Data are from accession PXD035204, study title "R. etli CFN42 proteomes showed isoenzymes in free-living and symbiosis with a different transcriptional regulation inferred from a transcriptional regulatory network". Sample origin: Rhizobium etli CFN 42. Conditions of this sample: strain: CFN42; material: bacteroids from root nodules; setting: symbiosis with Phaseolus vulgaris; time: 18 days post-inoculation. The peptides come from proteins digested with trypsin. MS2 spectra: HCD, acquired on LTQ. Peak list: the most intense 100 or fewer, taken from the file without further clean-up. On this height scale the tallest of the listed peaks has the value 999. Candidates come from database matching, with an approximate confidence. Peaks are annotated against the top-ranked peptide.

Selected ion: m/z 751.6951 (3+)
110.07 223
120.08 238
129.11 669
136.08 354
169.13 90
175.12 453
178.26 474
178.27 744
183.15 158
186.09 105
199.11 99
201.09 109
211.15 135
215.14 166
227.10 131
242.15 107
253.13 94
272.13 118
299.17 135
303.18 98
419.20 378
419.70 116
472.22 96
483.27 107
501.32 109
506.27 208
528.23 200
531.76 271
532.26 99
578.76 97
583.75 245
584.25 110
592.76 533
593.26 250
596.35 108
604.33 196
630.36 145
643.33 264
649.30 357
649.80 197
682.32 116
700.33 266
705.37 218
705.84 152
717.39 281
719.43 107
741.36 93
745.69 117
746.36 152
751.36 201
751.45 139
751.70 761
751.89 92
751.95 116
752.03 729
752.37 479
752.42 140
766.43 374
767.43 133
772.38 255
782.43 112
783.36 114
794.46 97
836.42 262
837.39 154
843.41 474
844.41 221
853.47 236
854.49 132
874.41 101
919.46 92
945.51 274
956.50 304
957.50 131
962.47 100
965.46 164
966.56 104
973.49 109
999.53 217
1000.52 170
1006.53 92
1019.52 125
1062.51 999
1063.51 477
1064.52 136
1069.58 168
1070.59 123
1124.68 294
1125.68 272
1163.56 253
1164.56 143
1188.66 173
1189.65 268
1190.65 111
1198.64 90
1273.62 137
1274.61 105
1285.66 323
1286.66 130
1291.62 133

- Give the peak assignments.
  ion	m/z
y(1) +R	175.12
y(4) +SPF	506.27
y(5) +H	643.33
y(6) +E	772.38
y(7) +A	843.41
y(8) +L	956.50
y(9) +L	1069.58
y(10) +E	1198.64
y(11) +S	1285.66
b(4)	472.22
b(6) +VE	700.33
b(7) +H	837.39
b(7)^2	419.20
b(9)^2 +MS	528.23
b(10)^2 +E	592.76
b(11)^2 +L	649.30
b(12)^2 +L	705.84
b(13)^2 +A	741.36
b(15)^2 +EH	874.41
b(6)-H2O	682.32
b(10)-H2O^2	583.75
p-H2O^3	745.69
p^3	751.70
H immonium	110.07
F immonium	120.08
b(7)^2 iso1	419.70
b(10)-H2O^2 iso1	584.25
b(10)^2 iso1	593.26
b(11)^2 iso1	649.80
p^3 iso1	752.03
p^3 iso2	752.37
y(7) iso1	844.41
y(8) iso1	957.50
y(9) iso1	1070.59
y(11) iso1	1286.66

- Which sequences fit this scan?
  ERADVEHMSELLAEHSPFR
Assignment confidence: 99%

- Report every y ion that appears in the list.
  y1, y4, y5, y6, y7, y8, y9, y10 and y11.

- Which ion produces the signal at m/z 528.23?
  m/z 528.23 corresponds to b(9)^2, i.e. the first 9 residues (ERADVEHMS), charge 2+.

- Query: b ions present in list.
  b4, b6, b7, b9, b10, b11, b12, b13 and b15.

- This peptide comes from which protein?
  Hypothetical conserved protein (RHE_CH01909, Q2K8Z1), residues 370 to 388.